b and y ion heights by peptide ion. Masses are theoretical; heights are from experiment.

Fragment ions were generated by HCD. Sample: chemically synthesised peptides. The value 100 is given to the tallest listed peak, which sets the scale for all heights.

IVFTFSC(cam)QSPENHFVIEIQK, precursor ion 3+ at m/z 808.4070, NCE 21
147.113 : 3 y1,
213.160 : 40 b2,
360.228 : 12 b3,
388.255 : 2 y3,
461.276 : 6 b4,
517.298 : 4 y4,
608.344 : 6 b5,
677.362 : 16 y11(2+),
695.376 : 5 b6,
720.878 : 12 y12(2+),
784.907 : 8 y13(2+),
864.922 : 18 y14(2+),
908.438 : 59 y15(2+),
981.973 : 44 y16(2+),
1032.496 : 45 y17(2+),
1106.031 : 100 y18(2+),
1155.565 : 9 y19(2+)

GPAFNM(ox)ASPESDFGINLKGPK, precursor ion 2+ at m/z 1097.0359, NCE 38
147.113 : 6 y1,
155.081 : 80 b2,
226.119 : 72 b3,
244.166 : 35 y2,
301.187 : 100 y3,
373.187 : 5 b4,
429.282 : 62 y4,
487.230 : 14 b5,
542.366 : 36 y5,
634.265 : 15 b6,
656.409 : 59 y6,
701.372 : 6 y13(2+),
769.493 : 14 y7,
792.334 : 4 b8,
826.515 : 28 y8,
1088.610 : 5 y10,
1175.642 : 22 y11,
1401.737 : 59 y13,
1488.769 : 17 y14,
1559.806 : 5 y15

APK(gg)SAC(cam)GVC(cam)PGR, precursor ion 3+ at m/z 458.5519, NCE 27
165.100 : 4 y3(2+),
169.097 : 3 b2,
175.119 : 10 y1,
245.116 : 14 y4(2+),
329.193 : 54 y3,
393.682 : 5 b7(2+),
411.235 : 4 b3,
443.216 : 4 b8(2+),
489.224 : 100 y4,
498.267 : 3 b4,
569.304 : 9 b5,
588.292 : 9 y5,
645.314 : 32 y6,
651.806 : 4 y11(2+),
729.335 : 8 b6,
786.356 : 30 b7,
805.344 : 4 y7,
876.381 : 3 y8,
885.425 : 16 b8

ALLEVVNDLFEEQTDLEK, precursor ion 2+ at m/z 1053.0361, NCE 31
147.113 : 12 y1,
185.128 : 89 b2,
276.155 : 15 y2,
298.213 : 74 b3,
389.239 : 20 y3,
427.255 : 100 b4,
504.266 : 25 y4,
526.324 : 61 b5,
605.314 : 39 y5,
625.392 : 12 b6,
733.373 : 31 y6,
739.435 : 3 b7,
854.462 : 8 b8,
862.415 : 38 y7,
967.546 : 3 b9,
991.458 : 44 y8,
1114.614 : 2 b10,
1138.526 : 62 y9,
1251.610 : 30 y10,
1366.637 : 28 y11,
1480.680 : 57 y12,
1579.749 : 49 y13,
1678.817 : 17 y14,
1807.860 : 6 y15

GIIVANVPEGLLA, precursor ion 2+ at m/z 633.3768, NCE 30
171.113 : 25 b2,
203.139 : 79 y2,
284.197 : 87 b3,
383.265 : 30 b4,
454.302 : 10 b5,
568.345 : 16 b6,
599.340 : 100 y6,
667.414 : 59 b7,
698.408 : 21 y7,
893.509 : 20 b9,
950.531 : 36 b10,
1063.615 : 39 b11